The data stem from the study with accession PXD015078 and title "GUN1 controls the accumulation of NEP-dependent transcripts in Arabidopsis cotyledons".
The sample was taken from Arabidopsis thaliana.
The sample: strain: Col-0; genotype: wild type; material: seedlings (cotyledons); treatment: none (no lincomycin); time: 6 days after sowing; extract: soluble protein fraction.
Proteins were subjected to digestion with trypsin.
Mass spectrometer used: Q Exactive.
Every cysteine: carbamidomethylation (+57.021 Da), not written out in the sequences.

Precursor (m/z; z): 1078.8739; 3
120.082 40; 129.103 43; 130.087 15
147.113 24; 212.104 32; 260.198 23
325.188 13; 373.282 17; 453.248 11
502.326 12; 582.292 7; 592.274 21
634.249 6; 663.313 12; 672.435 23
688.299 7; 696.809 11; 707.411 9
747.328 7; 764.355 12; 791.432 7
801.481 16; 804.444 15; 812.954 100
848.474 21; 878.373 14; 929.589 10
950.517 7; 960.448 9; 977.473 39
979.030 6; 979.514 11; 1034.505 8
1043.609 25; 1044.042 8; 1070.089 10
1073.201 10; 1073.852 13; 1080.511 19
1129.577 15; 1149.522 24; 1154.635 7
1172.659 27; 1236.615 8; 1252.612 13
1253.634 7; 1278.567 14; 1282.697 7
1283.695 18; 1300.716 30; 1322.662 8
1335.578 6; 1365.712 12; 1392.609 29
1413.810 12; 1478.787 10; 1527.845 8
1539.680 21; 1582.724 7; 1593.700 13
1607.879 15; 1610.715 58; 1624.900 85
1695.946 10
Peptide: KYGQDATNVGDEGGFAPNIQENKEGLELLK
Conf.: firm
Modified residues: none | Chemical formula: C140H220N38O50 | Theoretical neutral mass: 3233.5841 Da | Mass error: +4.9 ppm | Share of listed intensity explained: 86% | Bond coverage: 22 of 29 | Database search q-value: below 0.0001 | Order not fixed by the main ion series: K1-D5, N8-V9, N22-K23, G25-L26
What each peak is: 120.082 [immonium F]; 129.103 [y1-H2O]; 130.087 [y1-NH3]; 147.113 [y1]; 212.104 [int. PN]; 260.198 [y2]; 325.188 [int. PNI]; 373.282 [y3]; 453.248 [int. PNIQ]; 502.326 [y4]; 582.292 [int. PNIQE]; 592.274 [b5]; 663.313 [b6]; 672.435 [y6]; 688.299 [b14-NH3²⁺]; 696.809 [b14²⁺]; 707.411 [y12²⁺]; 747.328 [b7-NH3]; 764.355 [b7]; 801.481 [y7]; 804.444 [y14-NH3²⁺]; 812.954 [y14²⁺]; 848.474 [y15²⁺]; 950.517 [y17²⁺]; 960.448 [b9-NH3]; 977.473 [b9]; 979.030 [y18²⁺]; 1034.505 [b10]; 1043.609 [y9]; 1073.201 [parent-NH3³⁺]; 1129.577 [y21²⁺]; 1149.522 [b11]; 1172.659 [y10]; 1278.567 [b12]; 1282.697 [y11-H2O]; 1283.695 [y11-NH3]; 1300.716 [y11]; 1335.578 [b13]; 1392.609 [b14]; 1413.810 [y12]; 1527.845 [y13]; 1539.680 [b15]; 1582.724 [a16]; 1593.700 [b16-NH3]; 1607.879 [y14-NH3]; 1610.715 [b16]; 1624.900 [y14]; 1695.946 [y15]